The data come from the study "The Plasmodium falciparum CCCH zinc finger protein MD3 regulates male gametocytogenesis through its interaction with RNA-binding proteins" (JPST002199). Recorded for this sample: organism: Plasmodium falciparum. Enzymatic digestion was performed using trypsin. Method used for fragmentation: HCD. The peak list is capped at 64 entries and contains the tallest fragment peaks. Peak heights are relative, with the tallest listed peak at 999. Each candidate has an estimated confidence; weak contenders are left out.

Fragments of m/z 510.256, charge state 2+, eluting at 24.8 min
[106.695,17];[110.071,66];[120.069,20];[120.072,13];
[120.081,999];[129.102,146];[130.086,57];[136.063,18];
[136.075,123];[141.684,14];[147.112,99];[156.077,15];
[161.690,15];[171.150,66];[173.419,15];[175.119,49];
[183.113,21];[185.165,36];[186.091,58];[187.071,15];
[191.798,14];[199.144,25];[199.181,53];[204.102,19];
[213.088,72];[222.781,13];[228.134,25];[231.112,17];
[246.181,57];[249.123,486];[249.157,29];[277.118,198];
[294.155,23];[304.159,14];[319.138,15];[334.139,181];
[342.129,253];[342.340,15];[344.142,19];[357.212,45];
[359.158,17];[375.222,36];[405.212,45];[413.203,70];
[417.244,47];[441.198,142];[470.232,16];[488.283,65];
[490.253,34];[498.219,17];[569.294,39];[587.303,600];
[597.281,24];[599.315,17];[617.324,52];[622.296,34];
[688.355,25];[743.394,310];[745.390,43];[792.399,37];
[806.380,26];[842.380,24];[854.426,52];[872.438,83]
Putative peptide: FEGVPDEVK
Conf.: very strong, 99%
Elemental formula: C46H70N10O16
Theoretical neutral mass: 1018.4971 Da
Explained intensity: 74%
Neutral mass: 1018.497 Da
Fragment matches:
imm. F: 120.08
y1-H2O+: 129.10
y1-NH3+: 130.09
y1+: 147.11
EG internal: 187.07
PD internal: 213.09
y2+: 246.18
a2+: 249.12
b2+: 277.12
y5++: 294.16
b3+: 334.14
PDE internal: 342.13
y3-H2O+: 357.21
y3+: 375.22
VPDE internal: 441.20
y4+: 490.25
y5-H2O+: 569.29
y5+: 587.30
y7+: 743.39
y8-H2O+: 854.43
y8+: 872.44